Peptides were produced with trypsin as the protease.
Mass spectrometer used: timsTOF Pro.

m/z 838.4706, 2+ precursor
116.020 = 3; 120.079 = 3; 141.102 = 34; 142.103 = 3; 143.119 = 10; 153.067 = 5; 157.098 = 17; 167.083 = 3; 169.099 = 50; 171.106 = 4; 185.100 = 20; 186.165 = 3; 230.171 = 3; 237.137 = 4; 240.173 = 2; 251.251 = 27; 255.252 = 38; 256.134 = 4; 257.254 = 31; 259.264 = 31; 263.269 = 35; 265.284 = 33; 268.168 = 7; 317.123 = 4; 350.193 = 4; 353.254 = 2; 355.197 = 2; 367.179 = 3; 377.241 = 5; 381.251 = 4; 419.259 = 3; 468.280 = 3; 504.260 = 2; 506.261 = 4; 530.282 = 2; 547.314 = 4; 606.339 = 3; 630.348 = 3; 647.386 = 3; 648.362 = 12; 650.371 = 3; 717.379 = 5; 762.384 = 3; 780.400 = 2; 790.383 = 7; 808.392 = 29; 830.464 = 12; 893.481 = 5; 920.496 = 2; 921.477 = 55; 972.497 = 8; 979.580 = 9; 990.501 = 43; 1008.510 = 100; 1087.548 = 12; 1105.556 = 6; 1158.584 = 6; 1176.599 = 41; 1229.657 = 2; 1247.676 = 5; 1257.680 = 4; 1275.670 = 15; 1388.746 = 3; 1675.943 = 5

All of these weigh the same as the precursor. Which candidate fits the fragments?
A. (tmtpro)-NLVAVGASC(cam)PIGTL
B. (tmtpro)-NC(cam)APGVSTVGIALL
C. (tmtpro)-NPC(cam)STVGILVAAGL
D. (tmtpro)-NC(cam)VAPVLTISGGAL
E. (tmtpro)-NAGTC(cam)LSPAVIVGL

E, sequence (tmtpro)-NAGTC(cam)LSPAVIVGL.

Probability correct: 99%
What each peak is:
157.098,internal-VG
355.197,internal-SPAV
381.251,internal-PAVI
419.259,b_1
530.282,b_3-NH3
547.314,b_3
630.348,b_4-H2O
648.362,b_4
780.400,a_5
790.383,b_5-H2O
808.392,b_5
893.481,a_6
921.477,b_6
990.501,b_7-H2O
1008.510,b_7
1087.548,b_8-H2O
1105.556,b_8
1158.584,b_9-H2O
1176.599,b_9
1247.676,a_10
1257.680,y_13
1275.670,b_10
1388.746,b_11
1675.943,parent